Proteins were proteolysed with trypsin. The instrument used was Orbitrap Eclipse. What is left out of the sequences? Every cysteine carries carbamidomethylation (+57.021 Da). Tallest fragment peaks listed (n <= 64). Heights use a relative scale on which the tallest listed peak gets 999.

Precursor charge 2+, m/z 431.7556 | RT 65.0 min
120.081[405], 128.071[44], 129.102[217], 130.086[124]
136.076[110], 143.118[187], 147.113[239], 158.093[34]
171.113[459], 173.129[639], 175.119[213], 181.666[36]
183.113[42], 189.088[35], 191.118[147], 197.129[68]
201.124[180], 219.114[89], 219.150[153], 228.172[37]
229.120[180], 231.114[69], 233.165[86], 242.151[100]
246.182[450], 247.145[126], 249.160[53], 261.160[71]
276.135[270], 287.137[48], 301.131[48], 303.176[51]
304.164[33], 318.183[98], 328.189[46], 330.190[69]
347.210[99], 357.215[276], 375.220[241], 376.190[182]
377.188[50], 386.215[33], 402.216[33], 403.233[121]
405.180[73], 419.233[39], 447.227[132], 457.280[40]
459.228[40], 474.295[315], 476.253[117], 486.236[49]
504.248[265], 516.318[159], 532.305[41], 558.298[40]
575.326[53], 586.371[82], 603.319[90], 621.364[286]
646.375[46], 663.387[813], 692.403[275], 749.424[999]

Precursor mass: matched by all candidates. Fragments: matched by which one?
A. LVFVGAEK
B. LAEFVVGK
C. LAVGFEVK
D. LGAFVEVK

Best fit: D
Counting the matched b and y ions gives 4 for A, 3 for B, 4 for C and 9 for D.

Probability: 0.99
Peak annotations:
ion	m/z
y1	147.113
y2	246.182
y3	375.220
y4	474.295
y5	621.364
y6	692.403
y7	749.424
b2	171.113
b3	242.151
y1-18	129.102
y1-17	130.086
y2-18	228.172
y3-18	357.215
a2	143.118
int. AF-28	191.118
int. VE-28	201.124
int. AF	219.114
int. FV-28	219.150
int. VE	229.120
int. FV	247.145
int. GAF	276.135
int. AFV	318.183
int. VEV	328.189
int. FVE	376.190
int. AFVE	447.227
immonium F	120.081